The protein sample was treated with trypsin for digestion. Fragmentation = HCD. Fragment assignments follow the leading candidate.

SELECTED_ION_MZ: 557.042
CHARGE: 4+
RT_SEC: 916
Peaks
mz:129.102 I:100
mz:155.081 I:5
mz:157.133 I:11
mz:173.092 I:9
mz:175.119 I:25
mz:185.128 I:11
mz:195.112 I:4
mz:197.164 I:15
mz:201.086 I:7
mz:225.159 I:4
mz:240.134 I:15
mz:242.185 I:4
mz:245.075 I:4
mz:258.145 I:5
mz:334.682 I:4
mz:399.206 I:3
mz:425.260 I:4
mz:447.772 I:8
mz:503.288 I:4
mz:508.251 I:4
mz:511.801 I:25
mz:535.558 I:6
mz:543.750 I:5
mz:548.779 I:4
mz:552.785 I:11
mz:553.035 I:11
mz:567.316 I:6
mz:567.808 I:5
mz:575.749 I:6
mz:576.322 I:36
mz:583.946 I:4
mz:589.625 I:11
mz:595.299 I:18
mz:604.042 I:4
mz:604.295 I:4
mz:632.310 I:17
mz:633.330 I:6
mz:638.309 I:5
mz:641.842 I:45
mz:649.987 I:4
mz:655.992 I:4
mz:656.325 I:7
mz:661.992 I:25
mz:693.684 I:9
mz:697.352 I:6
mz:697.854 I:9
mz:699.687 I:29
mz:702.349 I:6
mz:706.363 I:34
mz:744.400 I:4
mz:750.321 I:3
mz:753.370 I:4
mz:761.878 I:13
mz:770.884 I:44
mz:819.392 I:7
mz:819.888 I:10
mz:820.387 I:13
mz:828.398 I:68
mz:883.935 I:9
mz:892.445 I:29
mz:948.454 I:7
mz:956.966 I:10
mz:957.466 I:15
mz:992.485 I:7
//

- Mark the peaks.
  175.12: y1 +R, 425.26: y3 +HL, 447.77: y7^2, 511.80: y8^2 +Q, 576.32: y9^2 +E, 641.84: y10^2 +M, 706.36: y11^2 +E, 770.88: y12^2 +E, 828.40: y13^2 +D, 892.45: y14^2 +K, 595.30: y14^3, 956.97: y15^2 +E, 638.31: y15^3, 992.49: y16^2 +A, 661.99: y16^3, 699.69: y17^3 +L, 242.19: b2 +KL, 503.29: y8-NH3^2, 567.32: y9-H2O^2, 567.81: y9-NH3^2, 633.33: y10-NH3^2, 697.35: y11-H2O^2, 697.85: y11-NH3^2, 761.88: y12-H2O^2, 819.39: y13-H2O^2, 819.89: y13-NH3^2, 883.94: y14-NH3^2, 948.45: y15-NH3^2, 225.16: b2-NH3, 334.68: b6-NH3^2, 399.21: b7-NH3^2, 552.79: parent-NH3^4, 157.13: int. LA-CO, 173.09: int. AE-CO, 185.13: int. LA, 201.09: int. AE, 240.13: int. EK-H2O, 245.08: int. DE, 258.15: int. EK, 553.04: parent-NH3^4 iso1, 820.39: y13-NH3^2 iso1, 957.47: y15^2 iso1

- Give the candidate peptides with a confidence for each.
  - KLAEKDEEMEQAKRNHLR (0.99)

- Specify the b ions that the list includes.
  b2.

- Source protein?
  Myosin-7 (MYH7, P12883), residues 1575 to 1592.

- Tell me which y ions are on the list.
  y1, y3, y7, y8, y9, y10, y11, y12, y13, y14, y15, y16 and y17.

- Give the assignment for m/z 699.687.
  The m/z 699.687 peak is y17^3, meaning the last 17 residues (LAEKDEEMEQAKRNHLR), charge 3+.